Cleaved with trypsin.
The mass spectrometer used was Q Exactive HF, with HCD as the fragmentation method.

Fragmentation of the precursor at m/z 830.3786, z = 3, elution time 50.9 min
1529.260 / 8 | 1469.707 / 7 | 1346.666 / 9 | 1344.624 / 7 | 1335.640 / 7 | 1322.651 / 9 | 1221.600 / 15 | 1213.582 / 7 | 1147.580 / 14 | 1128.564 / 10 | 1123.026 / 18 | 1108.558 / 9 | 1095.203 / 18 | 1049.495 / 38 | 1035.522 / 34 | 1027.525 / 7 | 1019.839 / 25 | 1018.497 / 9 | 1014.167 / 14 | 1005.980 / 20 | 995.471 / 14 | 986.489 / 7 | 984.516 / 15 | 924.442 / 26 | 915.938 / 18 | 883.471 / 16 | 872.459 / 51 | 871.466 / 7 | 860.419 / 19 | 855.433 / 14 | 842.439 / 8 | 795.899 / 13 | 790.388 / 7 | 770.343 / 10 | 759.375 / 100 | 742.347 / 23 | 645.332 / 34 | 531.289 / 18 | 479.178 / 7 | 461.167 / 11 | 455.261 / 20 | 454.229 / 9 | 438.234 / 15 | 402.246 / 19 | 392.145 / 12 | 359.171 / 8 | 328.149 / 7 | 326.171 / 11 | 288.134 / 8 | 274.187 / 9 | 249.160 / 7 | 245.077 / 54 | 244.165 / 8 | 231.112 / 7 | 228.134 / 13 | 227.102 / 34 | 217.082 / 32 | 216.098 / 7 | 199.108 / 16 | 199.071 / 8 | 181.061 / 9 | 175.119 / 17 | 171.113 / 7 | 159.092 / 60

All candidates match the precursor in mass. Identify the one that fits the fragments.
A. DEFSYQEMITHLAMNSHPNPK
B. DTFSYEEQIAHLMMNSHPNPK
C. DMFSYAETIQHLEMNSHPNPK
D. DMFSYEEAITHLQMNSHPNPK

Candidate A, DEFSYQEMITHLAMNSHPNPK. Match counts for b and y ions: 15 for A, 5 for B, 4 for C and 4 for D.

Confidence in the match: high, 99%
Annotation: {"b2": 245.077, "y18²⁺": 1049.495, "a2": 217.082, "y8": 924.442, "y17²⁺": 1005.980, "y4": 455.261, "y15²⁺": 860.419, "y16-NH3²⁺": 915.938, "y19²⁺": 1123.026, "y4-NH3": 438.234, "y9": 995.471, "y4²⁺": 228.134, "y14²⁺": 795.899, "b3": 392.145, "b4-H2O": 461.167, "y10": 1108.558, "y12": 1346.666, "y2": 244.165, "b4": 479.178}
Probably co-isolated: LHTETFIANEGMYTGQFIYAGK/3 at m/z 831.07, with b7 842.439, y8 883.471, y9 984.516, b9 1027.525, y10 1147.580, b11 1213.582, y12 1335.640, b12 1344.624